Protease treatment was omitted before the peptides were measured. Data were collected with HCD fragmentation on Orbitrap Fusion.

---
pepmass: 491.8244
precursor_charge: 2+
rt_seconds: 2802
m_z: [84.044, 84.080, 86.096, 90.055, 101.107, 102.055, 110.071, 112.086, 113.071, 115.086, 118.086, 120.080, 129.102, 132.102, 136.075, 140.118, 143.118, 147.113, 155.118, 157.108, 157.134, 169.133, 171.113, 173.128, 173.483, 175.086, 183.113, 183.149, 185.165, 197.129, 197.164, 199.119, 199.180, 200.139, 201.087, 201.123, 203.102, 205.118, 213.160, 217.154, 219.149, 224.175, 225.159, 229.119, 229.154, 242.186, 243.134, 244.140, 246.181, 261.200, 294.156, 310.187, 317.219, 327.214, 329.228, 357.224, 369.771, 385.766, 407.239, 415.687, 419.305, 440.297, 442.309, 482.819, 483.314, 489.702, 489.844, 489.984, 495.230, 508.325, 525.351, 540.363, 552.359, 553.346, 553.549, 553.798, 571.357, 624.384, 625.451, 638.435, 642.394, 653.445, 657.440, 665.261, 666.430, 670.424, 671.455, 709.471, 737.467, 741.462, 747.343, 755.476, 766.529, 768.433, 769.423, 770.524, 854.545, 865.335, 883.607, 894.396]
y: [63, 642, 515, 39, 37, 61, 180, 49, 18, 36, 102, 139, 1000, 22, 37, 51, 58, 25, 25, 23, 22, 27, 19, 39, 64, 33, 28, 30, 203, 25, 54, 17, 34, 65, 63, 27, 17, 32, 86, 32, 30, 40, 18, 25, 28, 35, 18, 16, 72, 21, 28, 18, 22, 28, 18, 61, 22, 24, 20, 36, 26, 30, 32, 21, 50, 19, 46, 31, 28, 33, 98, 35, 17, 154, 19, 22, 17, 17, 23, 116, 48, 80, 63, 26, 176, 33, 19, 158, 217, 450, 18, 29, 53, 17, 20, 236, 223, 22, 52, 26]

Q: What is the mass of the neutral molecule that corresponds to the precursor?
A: Take the m/z, subtract 1.00728, multiply what remains by 2, and you get 981.634 Da.

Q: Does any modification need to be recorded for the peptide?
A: No, none to report.

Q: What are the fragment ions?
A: 118.09 (y1 +V), 205.12 (y2 +S), 571.36 (y5 +RPL), 670.42 (y6 +V), 741.46 (y7 +A), 854.55 (y8 +L), 242.19 (b2 +KL), 553.35 (y5-H2O), 224.18 (b2-H2O), 225.16 (b2-NH3), 101.11 (a1), 482.82 (p-H2O^2), 483.31 (p-NH3^2), 327.21 (int(AVR)), 440.30 (int(LAVR)), 84.08 (Imm-K-NH3), 86.10 (Imm-L/I), 112.09 (Imm-R-NH3)

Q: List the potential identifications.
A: KLAVRPLSV
Confidence in the match: 99%
Alternative assignments: none close